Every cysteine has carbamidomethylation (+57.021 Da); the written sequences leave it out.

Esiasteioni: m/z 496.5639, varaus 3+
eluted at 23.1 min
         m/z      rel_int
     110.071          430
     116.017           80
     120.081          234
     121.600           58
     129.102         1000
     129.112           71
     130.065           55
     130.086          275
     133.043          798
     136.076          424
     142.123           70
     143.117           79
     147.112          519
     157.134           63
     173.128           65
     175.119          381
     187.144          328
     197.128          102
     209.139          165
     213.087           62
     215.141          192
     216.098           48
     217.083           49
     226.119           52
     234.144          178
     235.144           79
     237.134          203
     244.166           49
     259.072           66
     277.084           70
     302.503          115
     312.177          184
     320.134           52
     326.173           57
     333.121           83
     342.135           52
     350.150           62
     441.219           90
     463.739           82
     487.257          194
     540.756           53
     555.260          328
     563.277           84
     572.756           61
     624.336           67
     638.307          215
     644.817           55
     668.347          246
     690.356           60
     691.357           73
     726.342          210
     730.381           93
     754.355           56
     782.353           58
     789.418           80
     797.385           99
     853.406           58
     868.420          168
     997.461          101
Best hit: LTEM[Oxidation]EAELNEHR
Reliability: 99%
Calculated mass: 1486.6722 Da
Mass error: -1.6 ppm
Share of listed intensity explained: 31%
Cleavages seen: 10 of 11
Protein match: Prefoldin subunit 2 (100113907, A0A7M7GB15)
Location: 40-51
Species: Nasonia vitripennis
Order taken from the database: L1-T2
Fragment assignments: Imm-H at 110.071, y1 at 175.119, a2 at 187.144, y4 at 555.260, y5 at 668.347, b2 at 215.141, y2 at 312.177, y7 at 868.420, b2-H2O at 197.128, y8 at 997.461, y6 at 797.385, y3 at 441.219, Imm-R at 129.112, y9++ at 572.756, b3-H2O at 326.173, y9-CH4SO++ at 540.756

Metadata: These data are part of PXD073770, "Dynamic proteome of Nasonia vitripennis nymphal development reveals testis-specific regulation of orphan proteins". Sample origin: Nasonia vitripennis. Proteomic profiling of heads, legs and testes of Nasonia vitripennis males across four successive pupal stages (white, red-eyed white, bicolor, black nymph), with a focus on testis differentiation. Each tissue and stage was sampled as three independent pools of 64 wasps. Peptides were generated by digestion with trypsin. For these measurements the instrument was Q Exactive HF.